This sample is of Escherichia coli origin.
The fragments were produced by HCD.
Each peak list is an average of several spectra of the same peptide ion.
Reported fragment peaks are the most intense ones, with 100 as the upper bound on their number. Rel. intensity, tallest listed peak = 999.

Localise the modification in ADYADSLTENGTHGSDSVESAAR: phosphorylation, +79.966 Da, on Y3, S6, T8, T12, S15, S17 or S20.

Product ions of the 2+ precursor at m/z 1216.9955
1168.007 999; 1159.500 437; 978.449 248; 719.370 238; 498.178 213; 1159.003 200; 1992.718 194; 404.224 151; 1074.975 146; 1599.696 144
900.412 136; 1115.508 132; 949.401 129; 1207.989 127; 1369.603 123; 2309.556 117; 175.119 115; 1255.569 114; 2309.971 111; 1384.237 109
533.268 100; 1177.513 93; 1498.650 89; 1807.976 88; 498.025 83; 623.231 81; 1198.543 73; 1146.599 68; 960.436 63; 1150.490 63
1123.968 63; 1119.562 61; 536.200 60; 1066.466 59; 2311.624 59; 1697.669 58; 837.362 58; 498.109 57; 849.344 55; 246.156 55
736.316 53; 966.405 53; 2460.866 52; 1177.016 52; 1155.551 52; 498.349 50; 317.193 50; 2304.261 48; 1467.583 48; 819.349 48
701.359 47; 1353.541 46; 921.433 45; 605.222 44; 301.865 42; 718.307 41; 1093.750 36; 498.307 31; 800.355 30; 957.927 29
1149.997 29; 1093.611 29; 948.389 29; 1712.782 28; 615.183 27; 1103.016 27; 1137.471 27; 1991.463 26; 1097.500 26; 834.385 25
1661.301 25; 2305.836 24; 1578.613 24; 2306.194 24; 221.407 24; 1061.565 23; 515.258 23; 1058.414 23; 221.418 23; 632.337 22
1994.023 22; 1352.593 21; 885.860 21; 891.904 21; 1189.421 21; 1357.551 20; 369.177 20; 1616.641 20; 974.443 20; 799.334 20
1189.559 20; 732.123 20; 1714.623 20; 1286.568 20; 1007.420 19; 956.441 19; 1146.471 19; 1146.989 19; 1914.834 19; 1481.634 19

The position is T12, as in ADYADSLTENGT(ph)HGSDSVESAAR. The site that agrees with y(9) at 921.433, y(10) at 978.449 and y(11) at 1115.508 is T12 and not S15. Localization to T12 is in line with b(8) at 837.362, y(13) at 1353.541 and y(14) at 1467.583; localization to T8 is not. Localization to T12 is in line with y(7) at 719.370, y(10) at 978.449 and y(11) at 1115.508; localization to S17 is not.

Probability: 0.99
Fragment matches: y(1) 175.119, y(2) 246.156, y(3) 317.193, y(4) 404.224, y(5)-H2O 515.258, y(5) 533.268, b(5) 536.200, b(6)-H2O 605.222, b(6) 623.231, y(6) 632.337, y(7)-H2O 701.359, b(7)-H2O 718.307, y(7) 719.370, b(7) 736.316, y(16)-H3PO4 2+ 800.355, b(8)-H2O 819.349, b(8) 837.362, y(16) 2+ 849.344, y(18)-H3PO4 2+ 900.412, y(9) 921.433, b(9)-H2O 948.389, y(18) 2+ 949.401, y(19)-H3PO4 2+ 957.927, y(10)-H2O 960.436, b(9) 966.405, y(10) 978.449, y(21)-H3PO4 2+ 1074.975, y(11)-H2O 1097.500, y(11) 1115.508, y(21) 2+ 1123.968, b(11) 1137.471, parent-H3PO4 2+ 1168.007, y(12)-H3PO4 1198.543, parent-H2O 2+ 1207.989, y(13)-H3PO4 1255.569, y(13) 1353.541, y(14)-H3PO4 1369.603, y(14) 1467.583, y(15)-H3PO4 1498.650, y(15)-H2O 1578.613, y(16)-H3PO4 1599.696, b(16)-H3PO4 1616.641, y(16) 1697.669, y(17)-H3PO4 1712.782, b(16) 1714.623, y(19)-H3PO4 1914.834